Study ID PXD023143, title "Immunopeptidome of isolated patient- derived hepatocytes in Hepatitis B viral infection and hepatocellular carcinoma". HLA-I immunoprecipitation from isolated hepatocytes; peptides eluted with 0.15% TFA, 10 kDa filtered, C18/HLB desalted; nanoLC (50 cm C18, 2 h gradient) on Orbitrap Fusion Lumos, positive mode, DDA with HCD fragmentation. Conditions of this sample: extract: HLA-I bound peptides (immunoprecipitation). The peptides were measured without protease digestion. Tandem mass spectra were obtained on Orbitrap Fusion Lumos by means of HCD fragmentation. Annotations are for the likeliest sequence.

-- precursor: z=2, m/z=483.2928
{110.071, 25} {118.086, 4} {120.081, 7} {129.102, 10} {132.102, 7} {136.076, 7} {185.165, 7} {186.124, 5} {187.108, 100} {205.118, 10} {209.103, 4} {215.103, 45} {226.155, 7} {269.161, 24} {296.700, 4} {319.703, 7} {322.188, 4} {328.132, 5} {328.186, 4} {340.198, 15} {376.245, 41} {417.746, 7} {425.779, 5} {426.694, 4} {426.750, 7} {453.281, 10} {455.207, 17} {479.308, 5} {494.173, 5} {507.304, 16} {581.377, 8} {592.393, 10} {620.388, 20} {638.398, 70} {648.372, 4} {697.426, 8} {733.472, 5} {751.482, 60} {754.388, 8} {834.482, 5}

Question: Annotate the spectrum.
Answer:
132.102	y1 +L
269.161	y2 +H
340.198	y3 +A
453.281	y4 +I
581.377	y5 +K
638.398	y6 +G
319.703	y6²⁺
751.482	y7 +L
376.245	y7²⁺
425.779	y8²⁺ +V
215.103	b2 +DV
328.186	b3 +L
697.426	b7
834.482	b8 +H
417.746	b8²⁺
322.188	y3-H2O
187.108	a2
186.124	int GK
209.103	int AH
110.071	Imm-H

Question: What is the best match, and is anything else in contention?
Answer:
- DVLGKIAHL (0.99)

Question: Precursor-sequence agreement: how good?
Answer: The m/z calculates to 483.2926, so the error is +0.5 ppm.

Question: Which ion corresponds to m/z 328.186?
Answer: m/z 328.186 represents b3, namely the first 3 residues (DVL), charge 1+.

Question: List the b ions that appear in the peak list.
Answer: b2, b3, b7 and b8.